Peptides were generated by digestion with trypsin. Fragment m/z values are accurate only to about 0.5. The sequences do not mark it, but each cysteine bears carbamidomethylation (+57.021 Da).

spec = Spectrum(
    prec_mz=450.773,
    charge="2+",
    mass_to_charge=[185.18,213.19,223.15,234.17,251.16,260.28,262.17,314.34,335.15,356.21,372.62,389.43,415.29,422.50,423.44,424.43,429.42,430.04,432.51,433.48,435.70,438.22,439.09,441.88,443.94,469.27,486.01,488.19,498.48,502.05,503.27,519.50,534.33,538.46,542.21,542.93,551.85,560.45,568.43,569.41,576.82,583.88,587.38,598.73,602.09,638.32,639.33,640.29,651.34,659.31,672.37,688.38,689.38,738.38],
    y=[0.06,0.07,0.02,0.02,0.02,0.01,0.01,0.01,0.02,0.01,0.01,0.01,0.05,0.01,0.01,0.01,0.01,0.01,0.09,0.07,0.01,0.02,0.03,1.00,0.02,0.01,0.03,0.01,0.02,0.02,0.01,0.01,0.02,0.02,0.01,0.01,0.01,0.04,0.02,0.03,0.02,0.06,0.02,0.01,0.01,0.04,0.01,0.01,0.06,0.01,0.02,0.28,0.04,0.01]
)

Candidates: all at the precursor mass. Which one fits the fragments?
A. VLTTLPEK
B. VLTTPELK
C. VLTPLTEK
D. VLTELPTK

Final answer: B, VLTTPELK.

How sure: 0.99
Fragment annotation:
| m/z | ion |
|---|---|
| 185.18 | a2 |
| 213.19 | b2 |
| 415.29 | b4 |
| 441.88 | parent-H2O++ |
| 569.41 | y5-H2O |
| 587.38 | y5 |
| 688.38 | y6 |
| 689.38 | y6 isotope |